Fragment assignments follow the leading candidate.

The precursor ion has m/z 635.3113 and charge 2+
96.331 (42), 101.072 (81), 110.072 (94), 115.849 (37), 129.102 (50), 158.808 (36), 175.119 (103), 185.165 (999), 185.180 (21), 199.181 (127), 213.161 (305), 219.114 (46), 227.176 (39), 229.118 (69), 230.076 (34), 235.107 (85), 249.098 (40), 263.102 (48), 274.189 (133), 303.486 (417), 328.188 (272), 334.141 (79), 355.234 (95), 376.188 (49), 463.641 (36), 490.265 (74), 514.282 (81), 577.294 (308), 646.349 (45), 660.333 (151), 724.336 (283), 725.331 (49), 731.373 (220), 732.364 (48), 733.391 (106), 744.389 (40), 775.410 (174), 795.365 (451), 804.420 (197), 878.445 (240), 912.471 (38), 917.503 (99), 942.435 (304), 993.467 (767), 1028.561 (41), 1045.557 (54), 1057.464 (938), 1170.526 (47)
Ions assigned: 175.119 y1 +R | 274.189 y2 +V | 490.265 y4 +SE | 577.294 y5 +S | 724.336 y6 +M(+15.99) | 795.365 y7 +A | 942.435 y8 +F | 1057.464 y9 +D | 213.161 b2 +VI | 328.188 b3 +D | 660.333 y6-CH4SO | 731.373 y7-CH4SO | 878.445 y8-CH4SO | 993.467 y9-CH4SO | 185.165 a2 | 219.114 int(FA) | 229.118 int(ID) | 235.107 int(DF-CO) | 263.102 int(DF) | 334.141 int(DFA) | 376.188 int(IDF)
Best match: VIDFAM(+15.99)SSEVR
Match confidence: 0.99
Modified residues: oxidation on M6; Chemical formula: C54H88N14O19S; Precursor error: +0.8 ppm; Intensity explained: 73%; Cleavages seen: 8 of 10; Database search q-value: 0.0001; Measured neutral mass: 1268.608 Da; Order taken from the database: V1-I2, S8-E9

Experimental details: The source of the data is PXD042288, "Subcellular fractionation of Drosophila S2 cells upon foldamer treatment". Species sampled: Drosophila melanogaster. Cells were separated with a subcellular protein fractionation kit with an adapted MNase step, then digested by iST with SP3. Peptides were run on nanoLC C18 with a 50-min gradient and DDA on a Q Exactive HF or Orbitrap Exploris 480. Experimental condition: material: cultured cells; medium: Schneider's Drosophila medium; time: 48 h. The digest was prepared with trypsin. Measured on Q Exactive HF (HCD).